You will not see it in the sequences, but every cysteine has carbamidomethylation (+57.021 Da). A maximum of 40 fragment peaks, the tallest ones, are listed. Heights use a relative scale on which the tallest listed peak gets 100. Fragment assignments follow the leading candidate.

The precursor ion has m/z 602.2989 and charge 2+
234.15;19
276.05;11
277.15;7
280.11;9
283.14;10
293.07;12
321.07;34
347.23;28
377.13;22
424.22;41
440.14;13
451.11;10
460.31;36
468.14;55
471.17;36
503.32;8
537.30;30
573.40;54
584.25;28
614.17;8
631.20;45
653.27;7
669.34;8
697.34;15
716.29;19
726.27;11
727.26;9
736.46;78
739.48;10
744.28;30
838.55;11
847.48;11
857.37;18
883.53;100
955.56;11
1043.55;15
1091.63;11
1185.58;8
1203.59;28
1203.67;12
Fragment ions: 234.15 = y2, 347.23 = y3, 460.31 = y4, 573.40 = y5, 736.46 = y6, 883.53 = y7, 1043.55 = y8, 321.07 = b2, 468.14 = b3, 631.20 = b4, 744.28 = b5, 857.37 = b6, 726.27 = b5-18, 293.07 = a2, 440.14 = a3, 716.29 = a5, 1203.59 = precursor, 277.15 = internal-YL, 424.22 = internal-FYL, 471.17 = internal-CFY, 503.32 = internal-YLLI, 537.30 = internal-FYLL, 584.25 = internal-CFYL
Rank 1: CCFYLLISK [99%]
Chemical formula: C55H86N12O14S2 | Matched intensity: 80% | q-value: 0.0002 | Precursor neutral mass: 1202.583 Da

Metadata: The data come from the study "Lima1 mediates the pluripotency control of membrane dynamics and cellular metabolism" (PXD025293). Material from Mus musculus was analysed. Experimental condition: treatment: proximity-dependent biotinylation of Lima1 interactors; extract: anti-biotin antibody enrichment of biotinylated peptides. The proteins were cleaved with trypsin. Instrument of acquisition: timsTOF Pro. Fragment peaks have been charge-reduced to 1+ wherever their charge could be determined.